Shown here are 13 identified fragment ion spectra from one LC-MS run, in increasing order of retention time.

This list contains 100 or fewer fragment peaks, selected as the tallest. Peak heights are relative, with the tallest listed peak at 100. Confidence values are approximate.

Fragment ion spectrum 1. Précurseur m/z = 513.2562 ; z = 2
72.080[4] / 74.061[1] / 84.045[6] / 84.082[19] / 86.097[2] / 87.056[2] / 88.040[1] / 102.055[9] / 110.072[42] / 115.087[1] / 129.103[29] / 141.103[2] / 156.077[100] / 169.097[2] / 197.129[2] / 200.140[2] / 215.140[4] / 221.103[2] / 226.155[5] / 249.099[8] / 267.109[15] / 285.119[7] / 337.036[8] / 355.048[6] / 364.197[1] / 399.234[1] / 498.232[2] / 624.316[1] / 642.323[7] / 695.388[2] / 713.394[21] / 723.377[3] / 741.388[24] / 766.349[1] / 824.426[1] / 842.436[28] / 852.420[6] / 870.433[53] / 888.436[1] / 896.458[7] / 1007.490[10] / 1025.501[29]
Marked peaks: y1 +H at 156.077, y2 +E at 285.119, y5 +GGV at 498.232, y8 +IRE at 896.458, b3 +EIR at 399.234, b6 +EGG at 642.323, b7 +V at 741.388, b8 +E at 870.433, y2-18 at 267.109, y7-17 at 766.349, b6-18 at 624.316, b7-18 at 723.377, b8-18 at 852.420, a1 at 102.055, a2 at 215.140, a7 at 713.394, a8 at 842.436, parent at 1025.501, V immonium at 72.080, E-18 immonium at 84.045, L/I immonium at 86.097, H immonium at 110.072
Proposed sequence: EIREGGVEH
Posterior probability: 0.99
PTMs: none | Mass error: +4.0 ppm | Cleavages seen: 6 of 8 | Protein match: Zinc finger E-box-binding homeobox 2 (ZEB2, O60315)

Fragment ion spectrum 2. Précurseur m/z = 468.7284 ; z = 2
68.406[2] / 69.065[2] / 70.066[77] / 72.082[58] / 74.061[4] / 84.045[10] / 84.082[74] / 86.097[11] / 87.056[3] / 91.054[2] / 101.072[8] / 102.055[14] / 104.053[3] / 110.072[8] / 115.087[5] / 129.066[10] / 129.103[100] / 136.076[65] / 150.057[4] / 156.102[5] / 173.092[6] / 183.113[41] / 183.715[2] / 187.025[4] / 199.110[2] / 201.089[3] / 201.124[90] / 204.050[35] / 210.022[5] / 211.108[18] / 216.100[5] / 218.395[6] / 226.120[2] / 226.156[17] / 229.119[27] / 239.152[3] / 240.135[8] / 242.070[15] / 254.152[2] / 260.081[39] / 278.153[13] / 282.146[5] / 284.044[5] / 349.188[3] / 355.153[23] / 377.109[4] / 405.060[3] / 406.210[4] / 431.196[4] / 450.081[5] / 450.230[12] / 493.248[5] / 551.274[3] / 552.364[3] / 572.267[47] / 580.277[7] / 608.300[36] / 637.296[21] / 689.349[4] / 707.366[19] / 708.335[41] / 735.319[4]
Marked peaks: y1 +M at 150.057, y2 +K at 278.153, y3 +Q at 406.210, y4 +S at 493.248, y5 +S at 580.277, y6 +G at 637.296, y7 +A at 708.335, b2 +EV at 229.119, b2-18 at 211.108, b3-18 at 282.146, a1 at 102.055, a2 at 201.124, internal-AGS at 216.100, V immonium at 72.082, E-18 immonium at 84.045, K-17 immonium at 84.082, Q immonium at 101.072, M immonium at 104.053
Proposed sequence: EVAGSSQKM
Posterior probability: 0.99
PTMs: none | Mass error: +4.3 ppm | Cleavages seen: 7 of 8 | Protein match: Trafficking kinesin-binding protein 2 (TRAK2, O60296)

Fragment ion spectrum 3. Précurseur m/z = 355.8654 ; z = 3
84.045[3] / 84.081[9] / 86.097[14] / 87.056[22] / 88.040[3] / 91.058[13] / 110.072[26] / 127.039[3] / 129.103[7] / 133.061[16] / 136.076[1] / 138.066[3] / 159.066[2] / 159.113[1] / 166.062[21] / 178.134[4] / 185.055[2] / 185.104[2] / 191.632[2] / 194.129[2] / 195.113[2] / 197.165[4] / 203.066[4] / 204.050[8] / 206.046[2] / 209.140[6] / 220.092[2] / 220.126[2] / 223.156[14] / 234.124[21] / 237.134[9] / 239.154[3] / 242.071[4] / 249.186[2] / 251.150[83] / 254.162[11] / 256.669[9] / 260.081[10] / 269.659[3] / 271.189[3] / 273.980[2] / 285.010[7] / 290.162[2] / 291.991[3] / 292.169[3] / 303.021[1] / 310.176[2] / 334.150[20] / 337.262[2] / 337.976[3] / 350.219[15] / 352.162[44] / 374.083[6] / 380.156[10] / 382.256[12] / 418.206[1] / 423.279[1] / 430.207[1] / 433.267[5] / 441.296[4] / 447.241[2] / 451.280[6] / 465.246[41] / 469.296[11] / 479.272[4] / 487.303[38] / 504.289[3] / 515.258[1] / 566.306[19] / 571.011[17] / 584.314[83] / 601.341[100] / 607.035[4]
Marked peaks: y1 +N at 133.061, y2 +S at 220.092, y4 +RK at 504.289, y5 +P at 601.341, b2 +LH at 251.150, b3 +V at 350.219, b4 +D at 465.246, y2-17 at 203.066, y5-17 at 584.314, y5-18^2 at 292.169, a2 at 223.156, internal-HV-28 at 209.140, internal-HV at 237.134, internal-PR at 254.162, internal-HVD at 352.162, internal-PRK at 382.256, K-17 immonium at 84.081, L/I immonium at 86.097, N immonium at 87.056, D immonium at 88.040, H immonium at 110.072
Proposed sequence: LHVDPRKSN
Posterior probability: 0.99
PTMs: none | Mass error: +1.6 ppm | Cleavages seen: 6 of 8 | Protein match: Lamina-associated polypeptide 2, isoforms beta/gamma (TMPO, P42167)

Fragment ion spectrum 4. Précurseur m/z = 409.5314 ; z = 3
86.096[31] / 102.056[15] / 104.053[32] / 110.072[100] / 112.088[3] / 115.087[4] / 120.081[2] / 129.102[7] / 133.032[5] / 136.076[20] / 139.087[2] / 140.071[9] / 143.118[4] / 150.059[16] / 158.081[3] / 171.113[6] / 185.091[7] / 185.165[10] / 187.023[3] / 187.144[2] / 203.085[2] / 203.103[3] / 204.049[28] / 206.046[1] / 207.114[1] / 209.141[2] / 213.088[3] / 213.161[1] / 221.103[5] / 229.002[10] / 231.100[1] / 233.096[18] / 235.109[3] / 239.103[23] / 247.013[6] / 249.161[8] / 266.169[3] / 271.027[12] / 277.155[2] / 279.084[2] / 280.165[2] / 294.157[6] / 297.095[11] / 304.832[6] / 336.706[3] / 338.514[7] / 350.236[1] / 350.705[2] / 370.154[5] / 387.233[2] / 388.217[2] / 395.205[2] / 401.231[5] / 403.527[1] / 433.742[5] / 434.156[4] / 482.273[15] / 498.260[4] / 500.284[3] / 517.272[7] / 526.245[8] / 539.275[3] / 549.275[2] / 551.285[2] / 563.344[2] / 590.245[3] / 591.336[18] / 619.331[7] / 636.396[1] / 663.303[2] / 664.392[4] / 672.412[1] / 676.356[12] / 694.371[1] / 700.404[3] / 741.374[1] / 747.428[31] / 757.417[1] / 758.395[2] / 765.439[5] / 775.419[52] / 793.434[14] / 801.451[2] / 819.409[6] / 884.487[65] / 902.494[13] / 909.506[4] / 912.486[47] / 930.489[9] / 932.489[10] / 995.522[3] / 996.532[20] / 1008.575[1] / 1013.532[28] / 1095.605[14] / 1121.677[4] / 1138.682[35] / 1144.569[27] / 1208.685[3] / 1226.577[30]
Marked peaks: y1 +M at 150.059, y2 +M[Oxidation] at 297.095, y3 +H at 434.156, y5 +GV at 590.245, y9^2 at 549.275, b2 +ET at 231.100, b4 +IR at 500.284, b6 +HG at 694.371, b7 +V at 793.434, b8 +H at 930.489, b9^2 +M[Oxidation] at 539.275, y2-64 at 233.096, y2-18 at 279.084, y3-64 at 370.154, y5-64 at 526.245, y6-64 at 663.303, y7-64 at 819.409, y8-64 at 932.489, y9-64^2 at 517.272, b2-18 at 213.088, b4-18 at 482.273, b5-18 at 619.331, b6-18 at 676.356, b7-18 at 775.419, b7-18^2 at 388.217, b8-18 at 912.486, b9-64 at 1013.532, a1 at 102.056, a2 at 203.103, a7 at 765.439, a8 at 902.494, parent-18^3 at 403.527, parent at 1226.577, internal-HGV at 294.157, L/I immonium at 86.096, M immonium at 104.053, H immonium at 110.072, R-17 immonium at 112.088
Proposed sequence: ETIRHGVHM[Oxidation]M
Posterior probability: 0.99
PTMs: oxidation on M9 | Mass error: +2.3 ppm | Cleavages seen: 8 of 9 | Protein match: Probable ATP-dependent RNA helicase DDX41 (DDX41, Q9UJV9)

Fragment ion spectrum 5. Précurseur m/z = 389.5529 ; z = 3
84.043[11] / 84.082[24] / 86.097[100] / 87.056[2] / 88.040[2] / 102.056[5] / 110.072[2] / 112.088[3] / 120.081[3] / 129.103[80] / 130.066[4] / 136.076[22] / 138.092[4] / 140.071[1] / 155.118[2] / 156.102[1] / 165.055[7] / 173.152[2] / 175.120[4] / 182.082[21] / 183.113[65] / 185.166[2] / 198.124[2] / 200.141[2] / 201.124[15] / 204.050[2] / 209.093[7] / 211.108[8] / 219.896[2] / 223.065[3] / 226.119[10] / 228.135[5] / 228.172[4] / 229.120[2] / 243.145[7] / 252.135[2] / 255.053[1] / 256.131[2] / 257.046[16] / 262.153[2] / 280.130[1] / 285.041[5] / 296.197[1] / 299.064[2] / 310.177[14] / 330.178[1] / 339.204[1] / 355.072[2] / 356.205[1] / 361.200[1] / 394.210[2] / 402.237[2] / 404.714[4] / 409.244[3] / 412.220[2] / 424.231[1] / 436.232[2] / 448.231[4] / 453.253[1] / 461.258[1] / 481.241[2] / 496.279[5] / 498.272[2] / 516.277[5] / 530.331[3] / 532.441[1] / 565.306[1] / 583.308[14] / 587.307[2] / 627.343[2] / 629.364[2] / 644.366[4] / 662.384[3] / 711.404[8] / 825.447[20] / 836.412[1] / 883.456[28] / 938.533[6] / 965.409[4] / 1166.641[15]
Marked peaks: y1 +Y at 182.082, y2 +K at 310.177, y3 +V at 409.244, y4 +S at 496.279, y5 +S at 583.308, y6 +K at 711.404, y6^2 at 356.205, y7 +N at 825.447, y8 +I at 938.533, b2 +EV at 229.120, y5-18 at 565.306, y7-17^2 at 404.714, y8-17^2 at 461.258, b2-18 at 211.108, a1 at 102.056, a2 at 201.124, parent at 1166.641, internal-NKS at 330.178, internal-KSSV at 402.237, E-18 immonium at 84.043, K-17 immonium at 84.082, L/I immonium at 86.097, N immonium at 87.056, Y immonium at 136.076
Proposed sequence: EVINKSSVKY
Posterior probability: 0.99
PTMs: none | Mass error: +2.2 ppm | Cleavages seen: 8 of 9 | Protein match: DNA polymerase nu (POLN, Q7Z5Q5)

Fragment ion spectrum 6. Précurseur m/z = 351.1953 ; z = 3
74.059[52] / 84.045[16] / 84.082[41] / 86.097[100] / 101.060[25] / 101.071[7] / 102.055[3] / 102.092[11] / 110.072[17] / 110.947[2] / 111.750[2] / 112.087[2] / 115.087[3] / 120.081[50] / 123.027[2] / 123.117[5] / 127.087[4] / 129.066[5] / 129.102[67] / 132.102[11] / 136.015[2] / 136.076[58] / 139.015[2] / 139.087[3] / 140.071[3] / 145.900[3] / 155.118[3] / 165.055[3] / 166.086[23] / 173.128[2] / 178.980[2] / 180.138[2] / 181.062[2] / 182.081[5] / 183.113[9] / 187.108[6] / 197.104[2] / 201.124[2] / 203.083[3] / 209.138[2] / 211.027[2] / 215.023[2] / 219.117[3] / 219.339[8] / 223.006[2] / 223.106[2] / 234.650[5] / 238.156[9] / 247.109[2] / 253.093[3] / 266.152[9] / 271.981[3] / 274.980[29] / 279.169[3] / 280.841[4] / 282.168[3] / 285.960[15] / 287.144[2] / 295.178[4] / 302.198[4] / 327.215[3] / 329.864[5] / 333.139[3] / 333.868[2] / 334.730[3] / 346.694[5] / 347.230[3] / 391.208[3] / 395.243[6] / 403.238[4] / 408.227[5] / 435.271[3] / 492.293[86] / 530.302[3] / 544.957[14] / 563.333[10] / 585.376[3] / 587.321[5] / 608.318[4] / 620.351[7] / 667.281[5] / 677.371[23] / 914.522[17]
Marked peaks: y1 +F at 166.086, y2 +L at 279.169, y3 +R at 435.271, y4 +G at 492.293, y5 +A at 563.333, y5^2 at 282.168, y6 +G at 620.351, y7 +G at 677.371, y8^2 +K at 403.238, b2 +M[Oxidation]V at 247.109, b2-64 at 183.113, a2 at 219.117, parent-64^3 at 329.864, internal-GRL at 327.215, K-17 immonium at 84.082, L/I immonium at 86.097, R-17 immonium at 112.087, F immonium at 120.081
Proposed sequence: M[Oxidation]VKGGAGRLF
Posterior probability: 0.99
PTMs: oxidation on M1 | Mass error: -0.3 ppm | Cleavages seen: 8 of 9 | Protein match: Auxilin (DNAJC6, O75061)

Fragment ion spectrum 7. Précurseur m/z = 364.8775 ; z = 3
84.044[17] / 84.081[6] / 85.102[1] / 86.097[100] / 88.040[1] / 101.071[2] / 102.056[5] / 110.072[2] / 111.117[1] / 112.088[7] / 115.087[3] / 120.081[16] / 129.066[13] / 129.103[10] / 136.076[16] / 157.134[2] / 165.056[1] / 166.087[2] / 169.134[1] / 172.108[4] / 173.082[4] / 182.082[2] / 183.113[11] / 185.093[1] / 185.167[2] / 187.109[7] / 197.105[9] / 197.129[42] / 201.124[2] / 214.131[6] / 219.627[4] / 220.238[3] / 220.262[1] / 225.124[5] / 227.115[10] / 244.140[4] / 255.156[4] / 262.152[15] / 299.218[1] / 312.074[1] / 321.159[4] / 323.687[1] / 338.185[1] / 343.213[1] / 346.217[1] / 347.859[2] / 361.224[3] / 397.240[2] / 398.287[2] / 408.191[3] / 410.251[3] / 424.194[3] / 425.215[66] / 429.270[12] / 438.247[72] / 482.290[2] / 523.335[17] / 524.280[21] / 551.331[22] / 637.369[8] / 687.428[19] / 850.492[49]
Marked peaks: y1 +Y at 182.082, y2 +R at 338.185, y3 +S at 425.215, y4 +V at 524.280, y5 +I at 637.369, y6^2 +R at 397.240, y7 +G at 850.492, y8^2 +I at 482.290, y2-17 at 321.159, y3-17 at 408.191, b2-18 at 225.124, b4-18 at 438.247, b4-18^2 at 219.627, b5-18 at 551.331, a1 at 102.056, internal-VS at 187.109, internal-GR at 214.131, internal-SR at 244.140, E-18 immonium at 84.044, L/I immonium at 86.097, R-17 immonium at 112.088, Y immonium at 136.076
Proposed sequence: EIGRIVSRY
Posterior probability: 0.99
PTMs: none | Mass error: +1.8 ppm | Cleavages seen: 8 of 8 | Protein match: GAS2-like protein 3 (GAS2L3, Q86XJ1)

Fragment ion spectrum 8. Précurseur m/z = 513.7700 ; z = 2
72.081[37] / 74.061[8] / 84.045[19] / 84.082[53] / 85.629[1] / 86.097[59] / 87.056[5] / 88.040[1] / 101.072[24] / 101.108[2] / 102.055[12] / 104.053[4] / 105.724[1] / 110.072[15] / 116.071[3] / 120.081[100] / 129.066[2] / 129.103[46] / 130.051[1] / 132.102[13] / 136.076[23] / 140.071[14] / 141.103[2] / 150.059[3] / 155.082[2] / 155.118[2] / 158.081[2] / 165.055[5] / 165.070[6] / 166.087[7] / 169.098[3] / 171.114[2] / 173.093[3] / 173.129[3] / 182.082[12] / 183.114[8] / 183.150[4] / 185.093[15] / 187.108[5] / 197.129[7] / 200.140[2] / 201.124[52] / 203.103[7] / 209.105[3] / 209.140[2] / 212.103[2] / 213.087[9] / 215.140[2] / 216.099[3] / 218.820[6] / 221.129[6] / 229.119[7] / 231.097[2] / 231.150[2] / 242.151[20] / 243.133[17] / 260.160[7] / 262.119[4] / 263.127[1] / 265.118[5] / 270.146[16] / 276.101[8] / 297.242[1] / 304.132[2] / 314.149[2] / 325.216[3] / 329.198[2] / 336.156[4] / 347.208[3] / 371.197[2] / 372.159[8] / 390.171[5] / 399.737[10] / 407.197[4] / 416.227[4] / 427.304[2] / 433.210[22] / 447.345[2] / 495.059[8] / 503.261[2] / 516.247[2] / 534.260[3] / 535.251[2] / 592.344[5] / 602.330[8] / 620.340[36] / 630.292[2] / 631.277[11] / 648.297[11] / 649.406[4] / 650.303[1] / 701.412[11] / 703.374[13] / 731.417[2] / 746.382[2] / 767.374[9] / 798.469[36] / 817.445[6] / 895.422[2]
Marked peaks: y1 +L at 132.102, y2 +Q at 260.160, y3 +M[Oxidation] at 407.197, b2 +KA at 200.140, b3 +F at 347.208, b6 +SSV at 620.340, b7 +M[Oxidation] at 767.374, y2-18 at 242.151, y2-17 at 243.133, y3-17 at 390.171, b2-17 at 183.114, b3-18 at 329.198, b4-18 at 416.227, b5-18 at 503.261, b6-18 at 602.330, b7-64 at 703.374, a1 at 101.108, a6 at 592.344, V immonium at 72.081, Q-17 immonium at 84.045, K-17 immonium at 84.082, L/I immonium at 86.097, Q immonium at 101.072, M immonium at 104.053, F immonium at 120.081
Proposed sequence: KAFSSVM[Oxidation]QL
Posterior probability: 0.99
PTMs: oxidation on M7 | Mass error: +3.8 ppm | Cleavages seen: 5 of 8 | Protein match: Serine/threonine-protein kinase SMG1 (SMG1, Q96Q15)

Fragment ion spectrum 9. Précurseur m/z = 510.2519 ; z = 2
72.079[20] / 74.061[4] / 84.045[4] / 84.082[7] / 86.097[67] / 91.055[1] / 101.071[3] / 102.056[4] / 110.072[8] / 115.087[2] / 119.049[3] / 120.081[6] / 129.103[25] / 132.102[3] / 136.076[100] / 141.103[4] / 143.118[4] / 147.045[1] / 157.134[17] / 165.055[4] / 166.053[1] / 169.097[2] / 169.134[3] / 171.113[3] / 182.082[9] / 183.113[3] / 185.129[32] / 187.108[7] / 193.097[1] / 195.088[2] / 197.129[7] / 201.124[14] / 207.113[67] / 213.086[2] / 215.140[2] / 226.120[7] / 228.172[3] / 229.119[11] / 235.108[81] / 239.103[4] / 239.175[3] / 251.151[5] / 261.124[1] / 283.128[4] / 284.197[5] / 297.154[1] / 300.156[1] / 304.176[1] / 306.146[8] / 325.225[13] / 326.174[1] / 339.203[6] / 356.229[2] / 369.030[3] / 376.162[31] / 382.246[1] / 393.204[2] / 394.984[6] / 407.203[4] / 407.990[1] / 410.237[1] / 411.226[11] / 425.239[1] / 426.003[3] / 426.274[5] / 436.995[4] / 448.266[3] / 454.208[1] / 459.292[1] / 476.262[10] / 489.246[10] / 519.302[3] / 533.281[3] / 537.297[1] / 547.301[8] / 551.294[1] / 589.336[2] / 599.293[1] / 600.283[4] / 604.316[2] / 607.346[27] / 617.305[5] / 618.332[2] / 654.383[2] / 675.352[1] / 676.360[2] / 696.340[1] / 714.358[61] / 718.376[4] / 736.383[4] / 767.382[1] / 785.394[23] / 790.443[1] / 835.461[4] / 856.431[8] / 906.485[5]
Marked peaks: y1 +Y at 182.082, y2 +G at 239.103, y3 +H at 376.162, y4 +L at 489.246, y5 +Q at 617.305, y6 +P at 714.358, y7 +A at 785.394, y7^2 at 393.204, y8 +A at 856.431, b2 +YA at 235.108, b3 +A at 306.146, y5-17 at 600.283, a2 at 207.113, internal-AP-28 at 141.103, internal-AP at 169.097, internal-HG at 195.088, internal-PQ at 226.120, internal-LH at 251.151, internal-APQ at 297.154, internal-PQL at 339.203, internal-APQL at 410.237, internal-PQLH at 476.262, internal-PQLHG at 533.281, Q-17 immonium at 84.045, L/I immonium at 86.097, Q immonium at 101.071, H immonium at 110.072, Y immonium at 136.076
Proposed sequence: YAAPQLHGY
Posterior probability: 0.99
PTMs: none | Mass error: +2.0 ppm | Cleavages seen: 8 of 8 | Protein match: Zinc finger protein ZIC 1 (ZIC1, Q15915)

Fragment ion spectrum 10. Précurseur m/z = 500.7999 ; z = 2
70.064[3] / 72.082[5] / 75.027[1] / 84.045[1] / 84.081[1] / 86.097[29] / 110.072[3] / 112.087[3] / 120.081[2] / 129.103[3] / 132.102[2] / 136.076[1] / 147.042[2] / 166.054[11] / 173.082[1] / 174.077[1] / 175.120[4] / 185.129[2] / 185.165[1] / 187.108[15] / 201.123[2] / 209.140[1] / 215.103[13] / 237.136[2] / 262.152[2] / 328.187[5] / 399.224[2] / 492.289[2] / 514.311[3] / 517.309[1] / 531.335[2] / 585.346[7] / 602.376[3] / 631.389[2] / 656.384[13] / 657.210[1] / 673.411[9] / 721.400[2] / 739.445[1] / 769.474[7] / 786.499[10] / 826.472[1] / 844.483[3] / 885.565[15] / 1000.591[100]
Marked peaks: y1 +R at 175.120, y2 +S at 262.152, y4 +LR at 531.335, y5 +A at 602.376, y6 +A at 673.411, y7 +I at 786.499, y8 +V at 885.565, b2 +DV at 215.103, b3 +I at 328.187, b4 +A at 399.224, b7 +ALR at 739.445, b8 +S at 826.472, y4-17 at 514.311, y5-17 at 585.346, y6-17 at 656.384, y7-17 at 769.474, a2 at 187.108, parent-17^2 at 492.289, parent at 1000.591, internal-IA at 185.129, V immonium at 72.082, L/I immonium at 86.097, R-17 immonium at 112.087
Proposed sequence: DVIAALRSR
Posterior probability: 0.99
PTMs: none | Mass error: +2.7 ppm | Cleavages seen: 7 of 8 | Protein match: Kinesin-like protein KIFC3 (KIFC3, Q9BVG8)

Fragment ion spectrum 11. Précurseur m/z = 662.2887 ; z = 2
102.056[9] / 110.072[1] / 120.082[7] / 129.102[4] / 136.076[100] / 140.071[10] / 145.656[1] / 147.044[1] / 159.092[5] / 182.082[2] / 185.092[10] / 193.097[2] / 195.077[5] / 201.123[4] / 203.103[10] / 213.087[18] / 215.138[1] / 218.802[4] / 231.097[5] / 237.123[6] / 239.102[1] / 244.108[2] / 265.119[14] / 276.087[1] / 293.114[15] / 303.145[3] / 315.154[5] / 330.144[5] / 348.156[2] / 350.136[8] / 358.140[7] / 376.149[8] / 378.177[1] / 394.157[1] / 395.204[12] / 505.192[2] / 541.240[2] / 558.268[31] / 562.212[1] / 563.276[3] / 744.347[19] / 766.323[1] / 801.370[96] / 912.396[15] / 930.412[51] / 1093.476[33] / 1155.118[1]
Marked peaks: y1 +Y at 182.082, y2 +G at 239.102, y3 +R at 395.204, y4 +Y at 558.268, y5 +W at 744.347, y6 +G at 801.370, y7 +E at 930.412, y8 +Y at 1093.476, b2 +ET at 231.097, y3-17 at 378.177, y4-17 at 541.240, y7-18 at 912.396, b2-18 at 213.087, b3-18 at 376.149, b4-18 at 505.192, b5-18 at 562.212, a1 at 102.056, a2 at 203.103, internal-TY-28 at 237.123, internal-GW at 244.108, internal-TY at 265.119, internal-YE at 293.114, internal-YEG at 350.136, internal-GWYR at 563.276, Y immonium at 136.076, W immonium at 159.092
Proposed sequence: ETYEGWYRGY
Posterior probability: 0.99
PTMs: none | Mass error: +4.6 ppm | Cleavages seen: 8 of 9 | Protein match: Dedicator of cytokinesis protein 1 (DOCK1, Q14185)

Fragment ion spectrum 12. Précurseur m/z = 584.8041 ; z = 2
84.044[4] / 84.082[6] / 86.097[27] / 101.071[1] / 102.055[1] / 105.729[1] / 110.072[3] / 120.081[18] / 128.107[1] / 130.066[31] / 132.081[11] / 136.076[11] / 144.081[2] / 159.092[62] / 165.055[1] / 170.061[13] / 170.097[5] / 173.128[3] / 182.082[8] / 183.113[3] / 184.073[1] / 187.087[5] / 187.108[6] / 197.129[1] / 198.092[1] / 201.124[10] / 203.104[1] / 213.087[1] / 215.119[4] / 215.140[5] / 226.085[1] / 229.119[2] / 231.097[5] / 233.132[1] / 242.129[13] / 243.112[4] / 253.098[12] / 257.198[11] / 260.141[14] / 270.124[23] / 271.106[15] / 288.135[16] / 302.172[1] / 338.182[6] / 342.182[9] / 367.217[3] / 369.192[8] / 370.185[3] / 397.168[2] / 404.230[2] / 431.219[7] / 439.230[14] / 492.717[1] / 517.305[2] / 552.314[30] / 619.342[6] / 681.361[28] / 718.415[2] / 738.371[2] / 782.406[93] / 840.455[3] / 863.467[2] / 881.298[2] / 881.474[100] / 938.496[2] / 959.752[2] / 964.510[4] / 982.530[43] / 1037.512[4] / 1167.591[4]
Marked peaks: y1 +Y at 182.082, y2 +R at 338.182, y3 +T at 439.230, y4 +I at 552.314, y5 +E at 681.361, y6 +T at 782.406, y7 +V at 881.474, y8 +T at 982.530, b2 +WT at 288.135, y7-18 at 863.467, y8-18 at 964.510, b2-18 at 270.124, b3-18 at 369.192, a2 at 260.141, internal-TV-28 at 173.128, internal-TV-18 at 183.113, internal-IT-18 at 197.129, internal-TV at 201.124, internal-TE-28 at 203.104, internal-TE-18 at 213.087, internal-IT at 215.140, internal-TE at 231.097, internal-TVT at 302.172, E-18 immonium at 84.044, L/I immonium at 86.097, E immonium at 102.055, Y immonium at 136.076, W immonium at 159.092
Proposed sequence: WTVTEITRY
Posterior probability: 0.99
PTMs: none | Mass error: +1.0 ppm | Cleavages seen: 8 of 8 | Protein match: Very-long-chain (3R)-3-hydroxyacyl-CoA dehydratase 1 (HACD1, B0YJ81)

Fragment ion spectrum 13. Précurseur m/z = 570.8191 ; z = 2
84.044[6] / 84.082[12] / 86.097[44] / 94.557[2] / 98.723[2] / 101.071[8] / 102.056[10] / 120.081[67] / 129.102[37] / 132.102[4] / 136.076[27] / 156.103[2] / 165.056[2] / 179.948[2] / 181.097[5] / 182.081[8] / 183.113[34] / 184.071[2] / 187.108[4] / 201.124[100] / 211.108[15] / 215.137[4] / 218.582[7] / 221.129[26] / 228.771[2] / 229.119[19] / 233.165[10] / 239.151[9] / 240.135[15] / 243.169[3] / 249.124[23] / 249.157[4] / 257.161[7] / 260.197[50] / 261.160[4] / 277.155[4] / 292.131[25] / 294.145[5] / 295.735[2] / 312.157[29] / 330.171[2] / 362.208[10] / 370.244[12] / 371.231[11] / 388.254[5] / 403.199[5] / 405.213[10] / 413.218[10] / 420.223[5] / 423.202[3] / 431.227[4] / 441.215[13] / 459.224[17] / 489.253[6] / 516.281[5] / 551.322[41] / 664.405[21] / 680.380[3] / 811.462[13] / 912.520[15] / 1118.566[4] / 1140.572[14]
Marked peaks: y1 +L at 132.102, y2 +K at 260.197, y3 +Q at 388.254, y4 +Y at 551.322, y5 +I at 664.405, y7 +TF at 912.520, b2 +EV at 229.119, b3 +T at 330.171, y2-17 at 243.169, y3-18 at 370.244, y3-17 at 371.231, b2-18 at 211.108, b3-18 at 312.157, b4-18 at 459.224, a1 at 102.056, a2 at 201.124, internal-TF-28 at 221.129, internal-FI-28 at 233.165, internal-TF at 249.124, internal-QK at 257.161, internal-FI at 261.160, internal-IY at 277.155, internal-YQ at 292.131, internal-TFI at 362.208, internal-IYQ at 405.213, internal-YQK at 420.223, E-18 immonium at 84.044, K-17 immonium at 84.082, L/I immonium at 86.097, Q immonium at 101.071, F immonium at 120.081, Y immonium at 136.076
Proposed sequence: EVTFIYQKL
Posterior probability: 0.99
PTMs: none | Mass error: +0.9 ppm | Cleavages seen: 7 of 8 | Protein match: Coiled-coil domain-containing protein 159 (CCDC159, P0C7I6)

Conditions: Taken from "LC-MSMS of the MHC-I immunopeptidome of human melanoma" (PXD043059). Taxon: Homo sapiens. Experimental condition: extract: MHC class I immunoprecipitated peptides. Measurement was carried out with no protease digestion. MS used: orbitrap.